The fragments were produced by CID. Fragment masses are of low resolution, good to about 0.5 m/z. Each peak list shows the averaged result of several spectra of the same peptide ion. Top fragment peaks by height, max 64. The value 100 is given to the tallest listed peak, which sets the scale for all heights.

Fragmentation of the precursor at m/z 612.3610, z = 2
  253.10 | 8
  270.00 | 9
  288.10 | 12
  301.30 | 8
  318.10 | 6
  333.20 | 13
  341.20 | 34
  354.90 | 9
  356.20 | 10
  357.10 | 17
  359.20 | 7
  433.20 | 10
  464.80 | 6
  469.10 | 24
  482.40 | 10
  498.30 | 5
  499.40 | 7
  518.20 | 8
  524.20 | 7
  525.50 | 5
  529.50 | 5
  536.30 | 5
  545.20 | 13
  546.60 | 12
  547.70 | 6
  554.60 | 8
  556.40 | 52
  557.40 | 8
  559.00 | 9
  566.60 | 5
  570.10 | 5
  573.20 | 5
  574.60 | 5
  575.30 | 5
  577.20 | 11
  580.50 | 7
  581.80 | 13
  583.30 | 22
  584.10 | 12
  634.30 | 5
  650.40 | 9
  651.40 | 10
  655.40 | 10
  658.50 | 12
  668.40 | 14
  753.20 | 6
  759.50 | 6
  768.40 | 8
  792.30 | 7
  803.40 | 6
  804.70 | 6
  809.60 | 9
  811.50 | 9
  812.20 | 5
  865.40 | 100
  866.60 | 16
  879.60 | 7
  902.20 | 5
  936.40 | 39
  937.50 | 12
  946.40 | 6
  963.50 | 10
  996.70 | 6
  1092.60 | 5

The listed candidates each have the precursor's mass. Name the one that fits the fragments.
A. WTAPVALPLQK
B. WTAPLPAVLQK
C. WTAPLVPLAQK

(C)

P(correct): 0.99
Matched peaks: 270.00 b2-H2O; 288.10 b2; 341.20 b3-H2O; 359.20 b3; 433.20 y8 2+; 469.10 y9 2+; 556.40 y5; 557.40 y5 isotope; 650.40 b6-H2O; 655.40 y6; 668.40 b6; 768.40 y7; 865.40 y8; 866.60 y8 isotope; 936.40 y9; 937.50 y9 isotope